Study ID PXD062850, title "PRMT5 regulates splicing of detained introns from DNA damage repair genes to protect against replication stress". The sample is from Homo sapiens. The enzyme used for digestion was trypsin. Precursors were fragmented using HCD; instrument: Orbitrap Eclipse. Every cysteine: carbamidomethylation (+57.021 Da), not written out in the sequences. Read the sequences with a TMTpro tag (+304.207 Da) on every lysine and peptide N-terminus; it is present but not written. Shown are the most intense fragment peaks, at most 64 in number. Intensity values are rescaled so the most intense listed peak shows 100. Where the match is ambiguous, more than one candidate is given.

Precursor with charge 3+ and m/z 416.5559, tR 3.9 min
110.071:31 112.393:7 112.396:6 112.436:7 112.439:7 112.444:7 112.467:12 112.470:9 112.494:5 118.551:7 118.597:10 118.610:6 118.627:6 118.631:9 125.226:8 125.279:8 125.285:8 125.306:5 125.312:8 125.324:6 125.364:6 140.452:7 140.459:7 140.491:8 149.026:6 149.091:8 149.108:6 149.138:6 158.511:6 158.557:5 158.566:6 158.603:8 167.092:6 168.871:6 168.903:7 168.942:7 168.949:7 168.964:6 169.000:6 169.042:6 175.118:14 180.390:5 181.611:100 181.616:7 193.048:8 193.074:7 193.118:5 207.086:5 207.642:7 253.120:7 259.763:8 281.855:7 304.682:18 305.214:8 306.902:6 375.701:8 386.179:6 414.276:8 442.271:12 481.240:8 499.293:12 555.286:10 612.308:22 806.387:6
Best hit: HGHGGPPER (confidence 0.99)
Chemical formula: C47[13C]7H83N17[15N]2O15 | Calculated monoisotopic mass: 1246.6492 Da | Error: -2.6 ppm | Intensity explained: 23% | Protein: Scaffold attachment factor B2 (SAFB2, Q14151) | Location: 805-813 | Taxon: Homo sapiens | Observed mass: 1246.646 Da | Order taken from the database: P6-E8
Fragment matches: y1 175.118 | y5 555.286 | y6 612.308 | y8 806.387 | b1 442.271 | b2 499.293 | b5++ 375.701 | y4-NH3 481.240 | a1 414.276 | immonium H 110.071 | intact tag 305.214